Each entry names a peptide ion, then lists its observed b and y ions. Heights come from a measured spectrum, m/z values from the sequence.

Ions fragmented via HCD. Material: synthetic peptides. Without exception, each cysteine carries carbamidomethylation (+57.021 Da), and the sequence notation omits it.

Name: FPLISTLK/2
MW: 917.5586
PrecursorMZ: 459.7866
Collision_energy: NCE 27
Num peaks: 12
147.113 50 y1
245.128 90 b2
260.197 20 y2
337.726 10 y6 2+
358.213 30 b3
361.245 20 y3
386.252 999 y7 2+
448.277 110 y4
471.297 20 b4
561.361 180 y5
674.445 340 y6
771.497 230 y7

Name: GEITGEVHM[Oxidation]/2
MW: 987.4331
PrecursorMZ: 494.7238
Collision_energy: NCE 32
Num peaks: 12
166.053 90 y1
187.071 579 b2
300.155 100 b3
303.112 629 y2
345.150 40 y6 2+
401.203 100 b4
401.692 20 y7 2+
402.181 210 y3
531.223 60 y4
588.245 649 y5
689.292 999 y6
802.376 190 y7

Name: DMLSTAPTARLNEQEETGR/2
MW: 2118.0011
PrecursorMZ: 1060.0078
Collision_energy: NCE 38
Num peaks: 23
175.119 270 y1
232.140 70 y2
247.075 679 b2
333.188 430 y3
360.159 310 b3
447.191 30 b4
462.231 220 y4
591.273 50 y5
616.305 30 y10 2+
651.823 90 y11 2+
719.332 240 y6
750.874 130 y13 2+
786.392 160 y14 2+
836.916 20 y15 2+
848.374 80 y7
880.432 60 y16 2+
936.974 30 y17 2+
962.417 160 y8
1002.494 999 y18 2+
1044.514 30 b10
1075.501 150 y9
1400.684 40 b13
1657.785 30 b15

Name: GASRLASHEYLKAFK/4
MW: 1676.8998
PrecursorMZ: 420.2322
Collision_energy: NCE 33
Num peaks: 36
129.066 280 b2
147.113 999 y1
183.113 40 y3 2+
186.603 60 b4 2+
243.145 10 b5 2+
247.160 20 y4 2+
257.158 20 y6 3+
278.664 20 b6 2+
294.181 529 y2
345.859 100 y8 3+
365.218 649 y3
372.199 230 b4
374.870 70 y9 3+
385.234 70 y6 2+
390.709 350 b8 2+
449.755 40 y7 2+
455.230 989 b9 2+
462.249 50 b13 3+
485.283 140 b5
488.277 40 y12 3+
493.313 260 y4
517.288 939 y13 3+
518.285 320 y8 2+
536.762 380 b10 2+
540.967 250 y14 3+
556.320 150 b6
561.801 160 y9 2+
597.319 70 y10 2+
606.397 140 y5
643.352 170 b7
653.861 50 y11 2+
769.461 220 y6
780.411 40 b8
898.503 200 y7
909.454 50 b9
1072.517 20 b10

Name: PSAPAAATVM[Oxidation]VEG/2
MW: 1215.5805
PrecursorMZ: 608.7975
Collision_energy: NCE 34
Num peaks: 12
185.092 333 b2
205.082 333 y2
256.129 452 b3
304.150 309 y3
353.182 166 b4
424.219 452 b5
451.186 523 y4
495.256 714 b6
566.293 999 b7
667.341 619 b8
766.409 404 b9
913.445 523 b10

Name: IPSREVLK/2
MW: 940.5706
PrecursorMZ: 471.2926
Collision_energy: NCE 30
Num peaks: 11
147.113 210 y1
211.144 20 b2
260.197 60 y2
341.698 50 b6 2+
359.265 20 y3
414.751 999 y7 2+
583.320 30 b5
682.388 260 b6
731.441 130 y6
795.472 210 b7
828.494 480 y7

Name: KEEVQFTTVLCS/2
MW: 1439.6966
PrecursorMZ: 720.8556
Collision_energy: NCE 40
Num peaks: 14
106.050 182 y1
258.145 204 b2
266.081 999 y2
379.165 91 y3
381.195 68 b6 2+
387.187 182 b3
478.233 159 y4
486.256 159 b4
579.281 68 y5
614.314 272 b5
761.383 159 b6
862.430 68 b7
963.478 182 b8
1062.547 114 b9

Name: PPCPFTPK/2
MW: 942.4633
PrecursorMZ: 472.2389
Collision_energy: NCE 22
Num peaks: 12
147.113 30 y1
195.113 50 b2
244.166 500 y2
345.213 30 y3
355.143 70 b3
375.186 160 y6 2+
423.713 999 y7 2+
589.334 140 y5
599.265 50 b5
700.312 460 b6
749.365 100 y6
846.418 260 y7

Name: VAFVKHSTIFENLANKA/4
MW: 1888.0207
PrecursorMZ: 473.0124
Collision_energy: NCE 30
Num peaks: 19
171.113 270 b2
202.119 20 y4 2+
218.150 320 y2
258.661 80 y5 2+
318.181 150 b3
332.193 619 y3
385.221 50 b7 2+
403.230 999 y4
417.250 100 b4
435.745 90 b8 2+
492.287 180 b9 2+
516.314 160 y5
565.821 230 b10 2+
597.325 40 y16 3+
630.343 340 b11 2+
687.364 360 b12 2+
769.436 30 b7
870.483 40 b8
983.567 80 b9

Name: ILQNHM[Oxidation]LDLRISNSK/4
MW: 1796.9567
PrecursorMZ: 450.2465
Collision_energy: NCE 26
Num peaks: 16
147.113 30 y1
227.175 100 b2
234.145 20 y2
409.248 999 y7 2+
443.903 20 y11 3+
466.762 20 y8 2+
481.917 80 y12 3+
491.245 30 b8 2+
523.304 20 y9 2+
524.603 260 y13 3+
548.304 20 y5
551.291 40 b14 3+
562.298 879 y14 3+
596.821 50 y10 2+
665.351 70 y11 2+
722.372 120 y12 2+

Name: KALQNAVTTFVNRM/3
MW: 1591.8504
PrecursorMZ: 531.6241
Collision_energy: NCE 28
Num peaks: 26
150.058 130 y1
200.139 20 b2
260.139 30 y4 2+
278.166 130 b5 2+
306.159 20 y2
313.223 30 b3
313.685 380 b6 2+
333.673 140 y5 2+
363.219 100 b7 2+
384.197 90 y6 2+
413.743 240 b8 2+
420.202 390 y3
434.721 70 y7 2+
441.282 60 b4
519.271 999 y4
555.325 290 b5
626.362 769 b6
666.339 759 y5
722.407 50 b13 2+
725.430 420 b7
767.387 490 y6
826.478 130 b8
868.435 729 y7
927.526 120 b9
967.503 50 y8
1074.594 30 b10

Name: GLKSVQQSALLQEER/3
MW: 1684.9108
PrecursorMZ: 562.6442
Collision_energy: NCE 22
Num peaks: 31
171.113 30 b2
175.119 50 y1
281.135 60 y4 2+
299.208 20 b3
304.162 80 y2
307.187 60 b6 2+
337.677 200 y5 2+
371.216 120 b7 2+
394.219 230 y6 2+
414.732 180 b8 2+
429.738 60 y7 2+
433.204 290 y3
450.251 260 b9 2+
473.254 60 y8 2+
485.308 20 b5
506.793 360 b10 2+
537.283 50 y9 2+
561.263 999 y4
601.312 20 y10 2+
613.367 130 b6
627.364 70 b12 2+
674.347 999 y5
741.425 100 b7
758.410 80 y13 2+
787.431 729 y6
828.457 70 b8
858.468 210 y7
899.495 450 b9
945.500 180 y8
1012.579 370 b10
1125.663 50 b11